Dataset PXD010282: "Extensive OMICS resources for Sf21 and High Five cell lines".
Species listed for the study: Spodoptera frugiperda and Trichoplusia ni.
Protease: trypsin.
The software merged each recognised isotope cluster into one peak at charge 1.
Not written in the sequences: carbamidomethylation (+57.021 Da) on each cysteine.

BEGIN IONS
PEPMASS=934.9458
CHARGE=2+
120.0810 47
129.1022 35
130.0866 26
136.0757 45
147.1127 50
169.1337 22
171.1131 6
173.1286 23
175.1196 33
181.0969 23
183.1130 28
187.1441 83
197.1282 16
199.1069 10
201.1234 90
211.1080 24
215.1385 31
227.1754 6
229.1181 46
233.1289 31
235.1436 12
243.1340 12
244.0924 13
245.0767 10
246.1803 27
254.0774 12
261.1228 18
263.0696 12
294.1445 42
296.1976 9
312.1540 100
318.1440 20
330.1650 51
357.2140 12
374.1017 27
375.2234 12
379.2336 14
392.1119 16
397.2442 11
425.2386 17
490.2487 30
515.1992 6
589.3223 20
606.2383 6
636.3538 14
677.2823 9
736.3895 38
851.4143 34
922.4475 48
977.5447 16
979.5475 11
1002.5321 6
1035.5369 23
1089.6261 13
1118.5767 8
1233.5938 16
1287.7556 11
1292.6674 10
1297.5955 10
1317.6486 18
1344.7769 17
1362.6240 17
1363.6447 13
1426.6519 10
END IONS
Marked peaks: 120.08 immonium F; 129.10 y1-H2O; 130.09 y1-NH3; 147.11 y1; 187.14 int(TI-CO); 197.13 int(TI-H2O); 201.12 a2; 211.11 b2-H2O; 215.14 int(TI); 229.12 b2; 243.13 int(IE); 245.08 int(ED); 246.18 y2; 263.07 int(DM(ox)); 312.15 b3-H2O; 330.17 b3; 357.21 y3-H2O; 374.10 int(EDM(ox)-H2O); 375.22 y3; 392.11 int(EDM(ox)); 425.24 b4-H2O; 490.25 y4; 589.32 y5; 736.39 y6; 851.41 y7; 922.45 y8; 1035.54 y9; 1118.58 y10-CH4SO; 1233.59 y11-CH4SO; 1297.60 y11; 1426.65 y12
ID: EVTIEDM(ox)LADFVDEVK
Estimated probability: 0.99
Modified residues: oxidation on M7
Monoisotopic mass: 1867.8761 Da
Intensity explained: 64%
Cleavages seen: 13 of 15
Neutral mass: 1867.877 Da